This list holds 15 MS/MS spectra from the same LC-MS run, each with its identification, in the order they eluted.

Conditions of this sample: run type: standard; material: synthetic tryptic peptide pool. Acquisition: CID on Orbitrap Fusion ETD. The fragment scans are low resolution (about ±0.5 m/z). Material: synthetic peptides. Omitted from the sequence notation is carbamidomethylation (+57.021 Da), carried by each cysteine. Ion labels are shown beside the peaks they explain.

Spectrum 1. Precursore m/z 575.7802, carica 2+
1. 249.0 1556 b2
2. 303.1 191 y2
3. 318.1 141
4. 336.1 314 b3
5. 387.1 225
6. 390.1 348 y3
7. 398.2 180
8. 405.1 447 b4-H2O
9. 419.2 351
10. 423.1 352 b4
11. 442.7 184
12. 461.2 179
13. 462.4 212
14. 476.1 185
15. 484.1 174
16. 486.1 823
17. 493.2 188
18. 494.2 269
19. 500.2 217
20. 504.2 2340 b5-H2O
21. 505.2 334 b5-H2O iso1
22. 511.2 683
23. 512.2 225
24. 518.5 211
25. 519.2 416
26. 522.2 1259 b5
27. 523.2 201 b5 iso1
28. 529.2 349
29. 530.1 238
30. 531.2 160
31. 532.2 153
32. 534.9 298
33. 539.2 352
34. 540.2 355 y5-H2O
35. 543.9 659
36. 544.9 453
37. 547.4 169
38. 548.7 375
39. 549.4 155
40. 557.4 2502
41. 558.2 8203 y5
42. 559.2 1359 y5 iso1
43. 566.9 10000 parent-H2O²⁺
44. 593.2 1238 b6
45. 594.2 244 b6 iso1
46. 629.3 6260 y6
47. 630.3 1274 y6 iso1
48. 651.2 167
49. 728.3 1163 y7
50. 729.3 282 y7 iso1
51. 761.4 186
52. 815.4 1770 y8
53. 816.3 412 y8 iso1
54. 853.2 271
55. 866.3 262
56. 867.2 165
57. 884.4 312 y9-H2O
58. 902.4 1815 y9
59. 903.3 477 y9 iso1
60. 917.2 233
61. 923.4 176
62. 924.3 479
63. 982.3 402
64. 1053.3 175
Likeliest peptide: M[Oxidation]TSSVAPASQR
Probability: 0.99
Alternatives: n/a
Matched intensity: 76%

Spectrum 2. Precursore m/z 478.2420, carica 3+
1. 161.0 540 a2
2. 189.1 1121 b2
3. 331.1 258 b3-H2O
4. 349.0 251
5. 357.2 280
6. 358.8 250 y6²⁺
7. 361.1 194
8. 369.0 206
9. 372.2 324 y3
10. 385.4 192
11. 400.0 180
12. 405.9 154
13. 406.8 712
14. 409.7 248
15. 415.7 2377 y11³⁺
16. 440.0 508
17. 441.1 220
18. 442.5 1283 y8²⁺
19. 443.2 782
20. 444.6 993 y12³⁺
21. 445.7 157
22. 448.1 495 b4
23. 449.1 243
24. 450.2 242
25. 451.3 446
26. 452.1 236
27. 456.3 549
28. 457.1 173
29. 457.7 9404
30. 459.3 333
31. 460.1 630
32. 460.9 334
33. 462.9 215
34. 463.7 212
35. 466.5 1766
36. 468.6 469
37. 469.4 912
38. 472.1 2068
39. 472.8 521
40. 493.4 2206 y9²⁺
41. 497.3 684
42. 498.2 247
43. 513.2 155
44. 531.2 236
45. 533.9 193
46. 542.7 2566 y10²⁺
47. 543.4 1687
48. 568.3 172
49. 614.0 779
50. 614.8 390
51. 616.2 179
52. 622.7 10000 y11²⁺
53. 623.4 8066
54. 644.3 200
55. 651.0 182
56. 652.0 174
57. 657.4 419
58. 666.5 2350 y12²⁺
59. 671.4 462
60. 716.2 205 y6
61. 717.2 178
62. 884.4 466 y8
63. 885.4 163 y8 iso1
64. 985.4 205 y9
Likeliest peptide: TSCVTPASEQPKK
Probability: 0.99
Alternatives: n/a
Matched intensity: 41%

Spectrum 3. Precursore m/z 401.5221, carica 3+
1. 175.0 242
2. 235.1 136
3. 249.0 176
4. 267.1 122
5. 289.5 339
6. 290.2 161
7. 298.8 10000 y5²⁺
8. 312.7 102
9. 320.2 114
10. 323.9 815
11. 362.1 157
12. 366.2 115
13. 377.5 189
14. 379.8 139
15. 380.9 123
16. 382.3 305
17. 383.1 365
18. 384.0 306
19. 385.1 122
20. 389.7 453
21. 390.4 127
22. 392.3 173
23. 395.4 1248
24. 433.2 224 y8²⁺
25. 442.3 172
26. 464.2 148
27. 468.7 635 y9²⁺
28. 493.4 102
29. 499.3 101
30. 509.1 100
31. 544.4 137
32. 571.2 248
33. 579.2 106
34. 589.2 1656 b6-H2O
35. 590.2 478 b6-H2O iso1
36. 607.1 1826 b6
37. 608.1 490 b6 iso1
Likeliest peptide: EHAGPDPHSQK
Probability: 0.99
Alternatives: n/a
Matched intensity: 68%

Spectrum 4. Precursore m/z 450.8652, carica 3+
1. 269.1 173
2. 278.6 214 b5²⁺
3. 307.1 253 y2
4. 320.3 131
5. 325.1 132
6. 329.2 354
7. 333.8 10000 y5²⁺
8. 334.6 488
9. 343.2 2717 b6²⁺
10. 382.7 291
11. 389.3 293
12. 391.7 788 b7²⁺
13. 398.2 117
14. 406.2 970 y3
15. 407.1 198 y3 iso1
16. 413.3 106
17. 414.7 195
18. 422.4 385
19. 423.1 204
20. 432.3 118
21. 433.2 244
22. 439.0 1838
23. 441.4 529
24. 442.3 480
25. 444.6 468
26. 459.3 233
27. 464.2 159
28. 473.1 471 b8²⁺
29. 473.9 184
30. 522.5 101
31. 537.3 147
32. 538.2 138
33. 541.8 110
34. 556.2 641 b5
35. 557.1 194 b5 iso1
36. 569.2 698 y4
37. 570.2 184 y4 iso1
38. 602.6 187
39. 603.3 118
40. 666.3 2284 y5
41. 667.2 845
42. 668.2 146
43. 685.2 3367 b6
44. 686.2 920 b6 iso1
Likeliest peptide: MHTGEEPYVCK
Probability: 0.99
Alternatives: n/a
Matched intensity: 73%

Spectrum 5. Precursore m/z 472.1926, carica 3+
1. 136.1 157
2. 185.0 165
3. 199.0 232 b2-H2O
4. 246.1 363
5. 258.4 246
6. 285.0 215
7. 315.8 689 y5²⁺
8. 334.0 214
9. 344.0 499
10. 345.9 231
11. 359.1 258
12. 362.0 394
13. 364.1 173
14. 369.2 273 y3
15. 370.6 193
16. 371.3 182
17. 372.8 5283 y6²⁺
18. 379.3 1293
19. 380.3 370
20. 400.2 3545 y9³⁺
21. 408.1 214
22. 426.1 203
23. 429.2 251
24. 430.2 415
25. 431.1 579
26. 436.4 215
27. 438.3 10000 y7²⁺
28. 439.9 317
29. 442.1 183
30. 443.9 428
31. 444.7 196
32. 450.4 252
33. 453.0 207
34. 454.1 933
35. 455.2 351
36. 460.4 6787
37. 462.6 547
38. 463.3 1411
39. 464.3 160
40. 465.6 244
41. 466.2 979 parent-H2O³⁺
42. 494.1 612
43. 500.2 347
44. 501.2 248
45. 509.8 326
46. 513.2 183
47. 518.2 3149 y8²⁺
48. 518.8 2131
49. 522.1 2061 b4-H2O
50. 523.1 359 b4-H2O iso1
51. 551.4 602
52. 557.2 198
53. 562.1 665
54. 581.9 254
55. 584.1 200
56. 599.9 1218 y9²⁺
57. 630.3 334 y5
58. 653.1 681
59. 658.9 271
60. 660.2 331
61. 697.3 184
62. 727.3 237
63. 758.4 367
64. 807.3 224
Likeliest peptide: ESYCMNNFGHR
Probability: 0.99
Alternatives: n/a
Matched intensity: 51%

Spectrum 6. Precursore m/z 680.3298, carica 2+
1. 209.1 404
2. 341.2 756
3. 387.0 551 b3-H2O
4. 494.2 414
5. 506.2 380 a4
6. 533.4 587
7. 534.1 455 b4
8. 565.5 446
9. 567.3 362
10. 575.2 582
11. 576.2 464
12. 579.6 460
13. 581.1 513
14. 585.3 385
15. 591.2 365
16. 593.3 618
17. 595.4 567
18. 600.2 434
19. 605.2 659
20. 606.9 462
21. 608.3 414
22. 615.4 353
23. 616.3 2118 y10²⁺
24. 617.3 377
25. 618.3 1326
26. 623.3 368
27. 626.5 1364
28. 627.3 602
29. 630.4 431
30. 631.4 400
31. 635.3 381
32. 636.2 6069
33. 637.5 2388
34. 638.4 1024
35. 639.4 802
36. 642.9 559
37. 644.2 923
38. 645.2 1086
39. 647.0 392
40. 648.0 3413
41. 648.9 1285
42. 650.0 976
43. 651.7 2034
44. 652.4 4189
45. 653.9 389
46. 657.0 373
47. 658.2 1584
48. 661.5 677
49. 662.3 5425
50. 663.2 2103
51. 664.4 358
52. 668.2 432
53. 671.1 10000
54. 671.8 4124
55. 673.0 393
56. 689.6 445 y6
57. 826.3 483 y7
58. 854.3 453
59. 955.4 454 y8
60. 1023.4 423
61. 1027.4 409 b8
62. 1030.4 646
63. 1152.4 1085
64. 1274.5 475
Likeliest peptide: EFQEHLQDSVK
Probability: 0.98
Alternatives: n/a
Matched intensity: 7%

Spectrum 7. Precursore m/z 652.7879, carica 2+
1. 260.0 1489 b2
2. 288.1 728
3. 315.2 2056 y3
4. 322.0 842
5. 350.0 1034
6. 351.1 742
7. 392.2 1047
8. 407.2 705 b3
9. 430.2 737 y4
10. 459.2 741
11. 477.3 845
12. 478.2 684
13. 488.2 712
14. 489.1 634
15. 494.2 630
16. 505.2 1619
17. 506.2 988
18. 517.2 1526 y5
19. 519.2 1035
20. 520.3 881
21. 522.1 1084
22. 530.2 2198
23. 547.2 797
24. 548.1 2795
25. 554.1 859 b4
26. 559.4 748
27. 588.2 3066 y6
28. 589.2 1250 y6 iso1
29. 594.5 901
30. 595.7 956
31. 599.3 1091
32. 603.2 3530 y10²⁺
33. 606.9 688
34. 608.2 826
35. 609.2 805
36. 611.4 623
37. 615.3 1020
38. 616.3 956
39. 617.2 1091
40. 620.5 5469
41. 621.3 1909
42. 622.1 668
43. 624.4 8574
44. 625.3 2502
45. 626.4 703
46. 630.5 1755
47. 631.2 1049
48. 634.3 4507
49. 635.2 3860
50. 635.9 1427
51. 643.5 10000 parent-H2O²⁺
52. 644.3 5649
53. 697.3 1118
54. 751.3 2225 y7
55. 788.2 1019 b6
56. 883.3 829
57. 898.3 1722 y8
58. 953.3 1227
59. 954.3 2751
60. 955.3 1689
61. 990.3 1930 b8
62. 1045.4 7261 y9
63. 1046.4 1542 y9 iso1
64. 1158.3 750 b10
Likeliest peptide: VCFM[Oxidation]YASDPAK
Probability: 0.99
Alternatives: n/a
Matched intensity: 36%

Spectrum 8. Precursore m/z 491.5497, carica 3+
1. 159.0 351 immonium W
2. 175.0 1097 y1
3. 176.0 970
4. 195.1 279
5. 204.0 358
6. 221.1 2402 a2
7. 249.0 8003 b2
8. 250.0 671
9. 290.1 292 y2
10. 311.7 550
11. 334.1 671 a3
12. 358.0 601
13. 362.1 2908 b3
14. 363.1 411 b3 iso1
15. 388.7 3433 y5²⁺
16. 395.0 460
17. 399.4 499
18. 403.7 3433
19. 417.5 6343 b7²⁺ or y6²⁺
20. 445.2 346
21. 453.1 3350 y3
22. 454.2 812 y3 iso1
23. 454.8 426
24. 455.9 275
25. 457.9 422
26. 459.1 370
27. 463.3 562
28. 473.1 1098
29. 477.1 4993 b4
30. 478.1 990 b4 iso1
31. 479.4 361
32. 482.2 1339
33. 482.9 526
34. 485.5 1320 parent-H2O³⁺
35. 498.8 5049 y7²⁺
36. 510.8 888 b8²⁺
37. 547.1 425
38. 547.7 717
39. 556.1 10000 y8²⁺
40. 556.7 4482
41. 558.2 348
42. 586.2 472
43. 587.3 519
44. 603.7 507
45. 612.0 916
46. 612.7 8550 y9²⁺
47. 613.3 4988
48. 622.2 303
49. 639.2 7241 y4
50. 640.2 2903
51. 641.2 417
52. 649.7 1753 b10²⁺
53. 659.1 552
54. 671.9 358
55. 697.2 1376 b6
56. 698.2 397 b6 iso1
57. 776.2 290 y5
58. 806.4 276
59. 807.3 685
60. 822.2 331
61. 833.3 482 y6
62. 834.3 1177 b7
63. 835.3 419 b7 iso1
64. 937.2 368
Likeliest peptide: [Gln->pyro-Glu]-QHIDYGHWYDR
Probability: 0.95
Alternatives: n/a
Matched intensity: 69%

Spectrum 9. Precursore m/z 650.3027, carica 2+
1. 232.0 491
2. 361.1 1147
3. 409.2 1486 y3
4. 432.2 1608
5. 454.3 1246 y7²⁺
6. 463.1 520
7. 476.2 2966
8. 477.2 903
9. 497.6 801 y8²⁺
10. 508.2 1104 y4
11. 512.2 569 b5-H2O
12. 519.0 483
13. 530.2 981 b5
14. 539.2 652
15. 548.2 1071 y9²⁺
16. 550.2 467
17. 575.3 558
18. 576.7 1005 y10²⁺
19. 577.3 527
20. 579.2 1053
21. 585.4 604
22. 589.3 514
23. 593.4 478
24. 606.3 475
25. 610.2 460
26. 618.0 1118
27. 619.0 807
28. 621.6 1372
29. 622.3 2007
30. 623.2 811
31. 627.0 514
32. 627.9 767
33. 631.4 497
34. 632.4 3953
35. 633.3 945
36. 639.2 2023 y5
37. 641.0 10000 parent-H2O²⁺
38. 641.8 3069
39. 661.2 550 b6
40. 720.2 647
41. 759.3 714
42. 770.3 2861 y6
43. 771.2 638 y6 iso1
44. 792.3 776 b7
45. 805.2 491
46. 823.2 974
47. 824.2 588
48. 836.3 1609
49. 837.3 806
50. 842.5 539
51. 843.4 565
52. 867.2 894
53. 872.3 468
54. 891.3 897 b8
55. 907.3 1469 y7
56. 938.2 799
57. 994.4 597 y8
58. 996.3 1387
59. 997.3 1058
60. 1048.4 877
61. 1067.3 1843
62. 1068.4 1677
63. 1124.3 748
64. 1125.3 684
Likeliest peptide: FGTSHMMVSFR
Probability: 0.99
Alternatives: n/a
Matched intensity: 37%

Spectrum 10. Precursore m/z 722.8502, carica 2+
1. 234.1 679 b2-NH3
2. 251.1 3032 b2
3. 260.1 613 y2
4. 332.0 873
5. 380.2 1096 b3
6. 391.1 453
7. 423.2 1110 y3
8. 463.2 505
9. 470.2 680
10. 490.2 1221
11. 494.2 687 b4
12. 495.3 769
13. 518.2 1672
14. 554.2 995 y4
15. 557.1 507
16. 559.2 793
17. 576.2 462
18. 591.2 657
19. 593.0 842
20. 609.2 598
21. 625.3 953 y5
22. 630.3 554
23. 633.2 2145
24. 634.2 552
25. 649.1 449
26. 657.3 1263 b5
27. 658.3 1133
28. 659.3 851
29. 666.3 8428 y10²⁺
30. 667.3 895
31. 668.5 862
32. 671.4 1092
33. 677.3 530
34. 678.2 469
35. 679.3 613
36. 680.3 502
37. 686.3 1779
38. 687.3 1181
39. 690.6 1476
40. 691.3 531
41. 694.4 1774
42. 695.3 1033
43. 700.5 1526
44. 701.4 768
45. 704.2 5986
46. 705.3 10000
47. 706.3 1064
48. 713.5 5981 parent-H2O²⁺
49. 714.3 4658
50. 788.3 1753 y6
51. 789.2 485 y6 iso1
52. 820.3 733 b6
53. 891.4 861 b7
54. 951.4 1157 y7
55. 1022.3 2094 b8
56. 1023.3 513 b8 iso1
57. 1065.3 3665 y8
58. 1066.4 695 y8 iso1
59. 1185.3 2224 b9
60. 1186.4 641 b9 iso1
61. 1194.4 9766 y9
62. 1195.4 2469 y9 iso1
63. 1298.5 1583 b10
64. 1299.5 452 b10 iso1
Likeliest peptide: LHENYYAMYLK
Probability: 0.99
Alternatives: n/a
Matched intensity: 51%

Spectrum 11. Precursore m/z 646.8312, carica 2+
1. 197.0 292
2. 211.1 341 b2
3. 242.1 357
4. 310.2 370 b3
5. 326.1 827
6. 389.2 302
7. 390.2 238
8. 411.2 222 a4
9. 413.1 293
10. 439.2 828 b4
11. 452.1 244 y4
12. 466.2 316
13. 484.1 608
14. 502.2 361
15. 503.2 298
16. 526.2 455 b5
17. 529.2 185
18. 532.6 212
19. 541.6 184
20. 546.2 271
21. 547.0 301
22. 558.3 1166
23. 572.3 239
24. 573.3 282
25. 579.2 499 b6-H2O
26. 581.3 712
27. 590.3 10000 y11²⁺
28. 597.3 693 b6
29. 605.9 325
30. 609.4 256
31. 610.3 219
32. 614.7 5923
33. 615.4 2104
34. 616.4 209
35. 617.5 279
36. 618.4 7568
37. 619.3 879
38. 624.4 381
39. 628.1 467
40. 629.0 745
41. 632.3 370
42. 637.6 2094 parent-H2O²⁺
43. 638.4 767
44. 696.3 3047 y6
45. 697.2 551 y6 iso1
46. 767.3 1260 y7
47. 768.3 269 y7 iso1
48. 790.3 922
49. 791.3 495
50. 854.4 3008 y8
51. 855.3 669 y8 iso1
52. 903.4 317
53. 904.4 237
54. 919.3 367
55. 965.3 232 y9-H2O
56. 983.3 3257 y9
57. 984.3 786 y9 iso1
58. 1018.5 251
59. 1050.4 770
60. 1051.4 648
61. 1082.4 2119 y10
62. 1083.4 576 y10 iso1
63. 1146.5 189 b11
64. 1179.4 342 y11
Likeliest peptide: IPVESAPM[Oxidation]FSAK
Probability: 0.99
Alternatives: n/a
Matched intensity: 50%

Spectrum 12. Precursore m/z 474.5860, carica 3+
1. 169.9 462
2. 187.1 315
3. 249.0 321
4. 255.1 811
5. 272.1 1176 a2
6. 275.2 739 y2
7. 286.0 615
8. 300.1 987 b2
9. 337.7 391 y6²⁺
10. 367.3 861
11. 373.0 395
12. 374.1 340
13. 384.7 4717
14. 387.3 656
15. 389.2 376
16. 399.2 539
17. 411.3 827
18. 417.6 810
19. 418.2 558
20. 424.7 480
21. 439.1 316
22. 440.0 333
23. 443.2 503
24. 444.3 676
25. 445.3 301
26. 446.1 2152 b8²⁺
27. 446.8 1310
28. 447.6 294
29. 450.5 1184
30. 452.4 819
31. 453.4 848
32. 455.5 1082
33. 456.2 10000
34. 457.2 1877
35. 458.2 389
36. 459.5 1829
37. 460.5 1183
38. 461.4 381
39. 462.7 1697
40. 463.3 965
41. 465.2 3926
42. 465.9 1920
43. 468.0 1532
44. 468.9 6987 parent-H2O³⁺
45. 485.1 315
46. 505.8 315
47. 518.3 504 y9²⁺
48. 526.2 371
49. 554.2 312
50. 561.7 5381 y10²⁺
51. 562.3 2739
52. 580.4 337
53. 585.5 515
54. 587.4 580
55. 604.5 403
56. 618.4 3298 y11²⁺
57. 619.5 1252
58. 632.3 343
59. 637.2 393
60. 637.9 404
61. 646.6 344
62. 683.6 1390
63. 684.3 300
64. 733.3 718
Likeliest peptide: WLSDFVAAQEKK
Probability: 0.99
Alternatives: n/a
Matched intensity: 27%

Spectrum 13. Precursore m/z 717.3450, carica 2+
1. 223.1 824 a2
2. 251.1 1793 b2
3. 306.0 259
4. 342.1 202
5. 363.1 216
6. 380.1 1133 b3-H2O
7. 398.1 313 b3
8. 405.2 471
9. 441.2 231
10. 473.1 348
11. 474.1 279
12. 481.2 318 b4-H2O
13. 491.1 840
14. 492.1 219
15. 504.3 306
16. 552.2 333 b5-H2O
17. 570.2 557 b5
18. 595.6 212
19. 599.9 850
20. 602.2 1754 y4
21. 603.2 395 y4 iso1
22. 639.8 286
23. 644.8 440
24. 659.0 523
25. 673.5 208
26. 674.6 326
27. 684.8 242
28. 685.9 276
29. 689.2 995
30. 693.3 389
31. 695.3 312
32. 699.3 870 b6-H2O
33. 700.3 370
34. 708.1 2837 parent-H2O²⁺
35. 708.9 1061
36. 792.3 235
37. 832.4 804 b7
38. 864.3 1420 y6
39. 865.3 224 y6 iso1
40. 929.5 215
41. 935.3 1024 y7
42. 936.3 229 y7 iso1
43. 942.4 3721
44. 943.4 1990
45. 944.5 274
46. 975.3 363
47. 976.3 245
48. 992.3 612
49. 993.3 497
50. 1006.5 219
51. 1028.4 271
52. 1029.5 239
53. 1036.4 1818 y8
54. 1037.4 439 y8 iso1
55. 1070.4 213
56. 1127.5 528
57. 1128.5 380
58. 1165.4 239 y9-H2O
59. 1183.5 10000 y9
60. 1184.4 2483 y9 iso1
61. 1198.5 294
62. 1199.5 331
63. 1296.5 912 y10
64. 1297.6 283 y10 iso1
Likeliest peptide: HIFTAFDTYYR
Probability: 0.99
Alternatives: n/a
Matched intensity: 60%

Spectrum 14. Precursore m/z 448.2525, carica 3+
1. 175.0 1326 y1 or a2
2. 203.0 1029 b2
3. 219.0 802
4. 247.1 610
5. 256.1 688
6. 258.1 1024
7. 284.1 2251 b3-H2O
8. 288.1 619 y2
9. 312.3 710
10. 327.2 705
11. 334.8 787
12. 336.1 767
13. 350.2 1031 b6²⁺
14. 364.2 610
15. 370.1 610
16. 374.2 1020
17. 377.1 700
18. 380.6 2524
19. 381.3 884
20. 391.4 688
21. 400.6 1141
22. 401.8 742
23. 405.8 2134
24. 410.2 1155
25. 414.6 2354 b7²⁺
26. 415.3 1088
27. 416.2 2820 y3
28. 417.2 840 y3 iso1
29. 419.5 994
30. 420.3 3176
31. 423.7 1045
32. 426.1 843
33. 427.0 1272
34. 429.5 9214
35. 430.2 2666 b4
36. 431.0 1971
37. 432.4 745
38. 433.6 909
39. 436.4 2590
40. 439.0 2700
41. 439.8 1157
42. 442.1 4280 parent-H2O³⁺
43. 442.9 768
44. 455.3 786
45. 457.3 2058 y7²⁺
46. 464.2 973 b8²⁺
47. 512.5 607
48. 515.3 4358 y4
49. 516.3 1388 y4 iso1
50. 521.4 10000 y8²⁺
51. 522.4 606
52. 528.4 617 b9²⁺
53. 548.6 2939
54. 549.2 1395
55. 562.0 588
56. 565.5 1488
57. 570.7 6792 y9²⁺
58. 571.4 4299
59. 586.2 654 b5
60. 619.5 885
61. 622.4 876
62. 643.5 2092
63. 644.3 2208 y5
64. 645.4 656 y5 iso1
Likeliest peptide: DSVQRLEVQLR
Probability: 0.99
Alternatives: n/a
Matched intensity: 44%

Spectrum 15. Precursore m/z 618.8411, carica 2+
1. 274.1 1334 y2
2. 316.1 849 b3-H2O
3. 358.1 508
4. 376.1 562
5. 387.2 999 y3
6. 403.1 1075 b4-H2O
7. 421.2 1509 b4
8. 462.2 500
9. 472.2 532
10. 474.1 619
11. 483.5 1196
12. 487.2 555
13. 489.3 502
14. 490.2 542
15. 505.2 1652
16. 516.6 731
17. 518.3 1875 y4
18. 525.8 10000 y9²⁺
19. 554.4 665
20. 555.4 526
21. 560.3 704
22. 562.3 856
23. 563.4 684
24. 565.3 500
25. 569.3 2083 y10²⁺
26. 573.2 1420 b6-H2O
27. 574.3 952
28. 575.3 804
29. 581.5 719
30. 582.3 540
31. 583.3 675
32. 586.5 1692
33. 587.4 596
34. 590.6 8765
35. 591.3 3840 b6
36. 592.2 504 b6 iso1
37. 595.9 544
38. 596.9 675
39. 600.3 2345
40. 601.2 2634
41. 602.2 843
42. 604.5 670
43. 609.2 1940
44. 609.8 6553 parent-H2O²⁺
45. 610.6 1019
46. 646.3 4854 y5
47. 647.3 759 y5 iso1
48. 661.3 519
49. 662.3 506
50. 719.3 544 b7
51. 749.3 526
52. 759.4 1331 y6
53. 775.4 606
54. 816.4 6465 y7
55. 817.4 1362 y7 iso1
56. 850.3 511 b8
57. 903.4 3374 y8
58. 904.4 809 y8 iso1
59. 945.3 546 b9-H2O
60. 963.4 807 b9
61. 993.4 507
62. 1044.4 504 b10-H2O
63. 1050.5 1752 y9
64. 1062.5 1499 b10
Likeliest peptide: VSFSGIQMLVR
Probability: 0.99
Alternatives: n/a
Matched intensity: 59%